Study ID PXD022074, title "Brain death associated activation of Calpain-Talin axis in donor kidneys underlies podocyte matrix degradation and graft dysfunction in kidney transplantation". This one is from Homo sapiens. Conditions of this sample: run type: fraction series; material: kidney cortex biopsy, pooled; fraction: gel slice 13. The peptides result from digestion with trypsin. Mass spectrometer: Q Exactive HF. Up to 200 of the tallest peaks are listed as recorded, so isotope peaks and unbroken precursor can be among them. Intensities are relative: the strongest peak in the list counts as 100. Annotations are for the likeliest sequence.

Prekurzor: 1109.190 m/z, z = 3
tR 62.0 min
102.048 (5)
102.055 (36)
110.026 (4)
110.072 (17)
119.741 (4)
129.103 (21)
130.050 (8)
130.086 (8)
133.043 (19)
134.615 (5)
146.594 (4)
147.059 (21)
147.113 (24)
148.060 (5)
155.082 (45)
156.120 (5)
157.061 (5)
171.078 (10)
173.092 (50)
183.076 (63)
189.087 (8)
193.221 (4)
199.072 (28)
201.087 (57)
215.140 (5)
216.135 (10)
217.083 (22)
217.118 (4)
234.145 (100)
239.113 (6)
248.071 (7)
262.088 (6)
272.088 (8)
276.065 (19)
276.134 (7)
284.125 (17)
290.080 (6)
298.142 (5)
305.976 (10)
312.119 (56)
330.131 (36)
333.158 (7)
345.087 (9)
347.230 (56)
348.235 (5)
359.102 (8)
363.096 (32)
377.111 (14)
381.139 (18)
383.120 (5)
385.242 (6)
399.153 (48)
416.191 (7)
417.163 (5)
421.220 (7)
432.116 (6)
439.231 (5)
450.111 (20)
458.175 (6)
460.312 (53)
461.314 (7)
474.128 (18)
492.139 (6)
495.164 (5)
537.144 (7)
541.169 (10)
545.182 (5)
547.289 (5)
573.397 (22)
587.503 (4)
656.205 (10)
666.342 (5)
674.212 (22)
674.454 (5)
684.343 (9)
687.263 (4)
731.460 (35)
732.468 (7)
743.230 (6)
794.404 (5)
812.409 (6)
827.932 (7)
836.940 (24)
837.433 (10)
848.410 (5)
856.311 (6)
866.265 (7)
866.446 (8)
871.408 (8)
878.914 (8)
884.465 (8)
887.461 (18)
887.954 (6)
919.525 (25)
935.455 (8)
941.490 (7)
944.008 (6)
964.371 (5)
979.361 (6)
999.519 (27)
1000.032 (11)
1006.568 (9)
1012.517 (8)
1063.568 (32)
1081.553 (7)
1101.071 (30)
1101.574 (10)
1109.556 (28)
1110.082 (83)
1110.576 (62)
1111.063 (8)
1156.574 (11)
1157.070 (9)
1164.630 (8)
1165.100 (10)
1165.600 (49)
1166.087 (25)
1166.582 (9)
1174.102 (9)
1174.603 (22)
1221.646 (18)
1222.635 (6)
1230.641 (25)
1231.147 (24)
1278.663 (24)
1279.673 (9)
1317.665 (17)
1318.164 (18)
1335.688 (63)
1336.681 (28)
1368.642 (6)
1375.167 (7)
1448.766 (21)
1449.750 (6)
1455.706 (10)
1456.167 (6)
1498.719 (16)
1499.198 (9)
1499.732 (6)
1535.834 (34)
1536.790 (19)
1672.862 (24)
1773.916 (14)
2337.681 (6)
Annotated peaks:
- y2, 234.145
- b2-H2O, 183.076
- y15, 1335.688
- b2, 201.087
- b3-H2O, 312.119
- y3, 347.230
- y4, 460.312
- a2, 173.092
- y24-NH3(2+), 1165.600
- b4-H2O, 399.153
- a1, 102.055
- b3, 330.131
- y7, 731.460
- y17, 1535.834
- y11, 1063.568
- int. SC[Carbamidomethyl]D, 363.096
- y23-H2O(2+), 1101.071
- int. ES-H2O, 199.072
- y15 iso1, 1336.681
- y21-NH3(2+), 999.519
- y25(2+), 1230.641
- y9, 919.525
- y18, 1672.862
- y25(2+) iso1, 1231.147
- y1, 147.113
- y14, 1278.663
- y18(2+), 836.940
- b6-H2O, 674.212
- y5, 573.397
- int. ES, 217.083
- y24(2+) iso1, 1174.603
- y16, 1448.766
- y1-H2O, 129.103
- int. C[Carbamidomethyl]DC[Propionamide], 450.111
- int. C[Carbamidomethyl]D, 276.065
- immonium C(cam), 133.043
- y26(2+) iso1, 1318.164
- y19(2+), 887.461
- y13, 1221.646
- immonium H, 110.072
- y26(2+), 1317.665
- y29(2+), 1498.719
- int. ESC[Carbamidomethyl], 377.111
- y19, 1773.916
- y24-H2O(2+), 1165.100
- y23-H2O(2+) iso1, 1101.574
- y2-H2O, 216.135
- y24(2+), 1174.102
- y10, 1006.568
- y14 iso1, 1279.673
- int. SC[Carbamidomethyl]D-H2O, 345.087
- y1-NH3, 130.086
- y12, 1164.630
- int. ES-CO, 189.087
- int. ESC[Carbamidomethyl]-H2O, 359.102
- int. SC[Carbamidomethyl], 248.071
- y22(2+), 1081.553
- y7 iso1, 732.468
- y27(2+), 1375.167
- int. QGF, 333.158
- y18-H2O(2+), 827.932
- int. FQ, 276.134
- int. SC[Carbamidomethyl]DC[Propionamide], 537.144
- b7, 866.265
- y4 iso1, 461.314
- int. DC[Propionamide], 290.080
- int. TH, 239.113
- y20(2+), 944.008
- int. ESC[Carbamidomethyl]D, 492.139
- b8, 979.361
- int. GTLL, 385.242
- int. LTHS, 439.231
- b4, 417.163
- y3 iso1, 348.235
- y6, 674.454
- int. LT, 215.140
- y2-NH3, 217.118
Proposed peptide: EAESC[Carbamidomethyl]DC[Propionamide]LQGFQLTHSLGGGTGSGMGTLLISK
Probability: 35%
Competing matches: EAESC[Carbamidomethyl]DC[Propionamide]LQGFQLTHSLGGGTGSGMGTLLLSK 35%
The sequence fits with Ile and with Leu.